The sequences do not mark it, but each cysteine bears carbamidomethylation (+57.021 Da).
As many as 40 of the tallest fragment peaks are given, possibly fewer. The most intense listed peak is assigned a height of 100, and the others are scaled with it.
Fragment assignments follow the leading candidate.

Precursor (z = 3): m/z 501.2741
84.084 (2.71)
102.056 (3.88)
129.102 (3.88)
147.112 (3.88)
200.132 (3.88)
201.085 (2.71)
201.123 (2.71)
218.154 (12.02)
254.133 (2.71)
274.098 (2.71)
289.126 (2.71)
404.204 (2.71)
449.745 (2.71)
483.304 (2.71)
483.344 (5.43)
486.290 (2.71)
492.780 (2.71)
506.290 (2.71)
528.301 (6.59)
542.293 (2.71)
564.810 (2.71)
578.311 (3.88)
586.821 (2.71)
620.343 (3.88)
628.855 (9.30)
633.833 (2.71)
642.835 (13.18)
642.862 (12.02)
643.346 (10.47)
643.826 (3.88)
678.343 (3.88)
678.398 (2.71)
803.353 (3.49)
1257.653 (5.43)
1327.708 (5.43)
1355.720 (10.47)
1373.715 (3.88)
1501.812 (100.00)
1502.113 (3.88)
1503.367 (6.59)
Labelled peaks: 147.112 -> y1 +K, 218.154 -> y2 +A, 404.204 -> y4 +GE, 528.301 -> b4, 449.745 -> b8^2+, 506.290 -> b9^2+ +I, 578.311 -> b11^2+ +SG, 642.835 -> b12^2+ +E, 1355.720 -> b13 +A, 678.343 -> b13^2+, 129.102 -> y1-H2O, 201.123 -> y2-NH3, 1327.708 -> y13-H2O, 633.833 -> b12-H2O^2+, 1501.812 -> p, 274.098 -> int. SGE, 84.084 -> Imm-K-NH3, 102.056 -> Imm-E, 643.346 -> b12^2+ isotope
Sequence: RTNRPSSVISGEAK (near certain)
Modifications: none | Chemical formula: C61H108N22O22 | Monoisotopic mass: 1500.8009 Da | Share of listed intensity explained: 69% | Protein's organism: Helicobacter pylori | Measured neutral mass: 1500.800 Da

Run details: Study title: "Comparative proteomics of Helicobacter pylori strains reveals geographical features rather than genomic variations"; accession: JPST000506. The sample: organism: Helicobacter pylori. Proteins were digested with trypsin.